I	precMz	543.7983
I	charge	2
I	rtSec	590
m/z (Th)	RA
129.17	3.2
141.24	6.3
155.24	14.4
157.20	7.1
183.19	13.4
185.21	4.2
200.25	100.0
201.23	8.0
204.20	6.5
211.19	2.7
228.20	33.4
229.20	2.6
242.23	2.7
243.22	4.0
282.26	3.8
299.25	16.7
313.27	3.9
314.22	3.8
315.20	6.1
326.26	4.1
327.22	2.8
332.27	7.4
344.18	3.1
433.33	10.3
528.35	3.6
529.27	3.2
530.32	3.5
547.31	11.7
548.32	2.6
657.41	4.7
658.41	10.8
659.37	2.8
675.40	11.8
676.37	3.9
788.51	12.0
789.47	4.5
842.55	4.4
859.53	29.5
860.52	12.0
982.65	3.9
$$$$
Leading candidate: NIAIQNTQGK [99%]
Elemental formula: C45H79N15O16 | Monoisotopic mass: 1085.5829 Da | Mass error: -0.8 ppm | Share of listed intensity explained: 77% | Protein: Hexamerin 110 (Hex110, A0A7M6UMR7) | Position in protein: 177-186 | Taxon: Apis mellifera | Measured neutral mass: 1085.582 Da | Peptide ends: one end was not made by the enzyme
Assignments: 200.25 [a2]; 228.20 [b2]; 859.53 [y8]; 299.25 [b3]; 788.51 [y7]; 860.52 [y8 iso1]; 675.40 [y6]; 547.31 [y5]; 658.41 [y6-NH3]; 433.33 [y4]; 332.27 [y3]; 204.20 [y2]; 315.20 [y3-NH3]; 657.41 [y6-H2O]; 789.47 [y7 iso1]; 842.55 [y8-NH3]; 676.37 [y6 iso1]; 282.26 [b3-NH3]; 530.32 [y5-NH3]; 129.17 [y1-H2O]; 659.37 [y6-NH3 iso1]; 211.19 [b2-NH3]; 548.32 [y5 iso1]

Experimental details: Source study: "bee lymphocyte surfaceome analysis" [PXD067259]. Source organism: Apis mellifera. Experimental condition: material: hemocytes; extract: cell-surface tryptic shaving peptides. Digestion of the proteins employed trypsin. The peptide ions were fragmented by HCD; the mass spectrometer was Orbitrap Exploris 240. Low-resolution MS/MS; allow 0.5 m/z on fragment masses.